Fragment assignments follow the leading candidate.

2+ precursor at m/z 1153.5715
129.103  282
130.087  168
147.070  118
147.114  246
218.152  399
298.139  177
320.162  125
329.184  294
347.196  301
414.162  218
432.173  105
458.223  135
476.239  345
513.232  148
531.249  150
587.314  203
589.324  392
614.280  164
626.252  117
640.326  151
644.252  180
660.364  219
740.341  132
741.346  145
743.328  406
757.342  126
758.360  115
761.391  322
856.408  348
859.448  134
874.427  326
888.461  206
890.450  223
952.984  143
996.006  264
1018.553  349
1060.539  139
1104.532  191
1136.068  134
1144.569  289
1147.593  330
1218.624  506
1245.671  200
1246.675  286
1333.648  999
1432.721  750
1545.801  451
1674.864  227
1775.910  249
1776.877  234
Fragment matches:
y(1)-18	129.103
y(1)-17	130.087
y(1)	147.114
y(2)	218.152
b(3)-18	298.139
y(3)-18	329.184
y(3)	347.196
y(4)-18	458.223
y(4)	476.239
b(6)-18	513.232
b(6)	531.249
y(5)	589.324
b(7)-18	614.280
y(6)	660.364
b(8)-18	743.328
b(9)-18	856.408
b(9)	874.427
y(16)^2+	888.461
y(8)	890.450
y(19)^2+	996.006
y(9)	1018.553
y(20)^2+	1060.539
prec-18^2+	1144.569
y(10)	1147.593
y(11)	1218.624
y(12)	1333.648
y(13)	1432.721
y(14)	1545.801
y(15)	1674.864
y(16)	1775.910
Peptide: VSESGATELVDAEKETALEEAK
Est. probability: 99%
Chemical formula: C96H160N24O41; Precursor error: +4.8 ppm; Intensity explained: 74%; Backbone bonds with an ion: 17 of 21; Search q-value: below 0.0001; Protein match: Mitochondrial import inner membrane translocase subunit TIM54 (TIM54, P47045); Taxon: Saccharomyces cerevisiae; Neutral mass: 2305.128 Da

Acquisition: Sample source (organism): Saccharomyces cerevisiae. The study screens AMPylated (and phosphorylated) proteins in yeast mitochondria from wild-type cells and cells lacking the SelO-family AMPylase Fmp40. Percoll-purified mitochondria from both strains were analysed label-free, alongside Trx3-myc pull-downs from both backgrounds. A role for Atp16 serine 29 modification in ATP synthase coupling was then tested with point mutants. The sample: material: mitochondria; genotype: fmp40 deletion; method: Orbitrap Exploris 480, DDA positive mode. Digestion: trypsin. Fragmentation was carried out by HCD.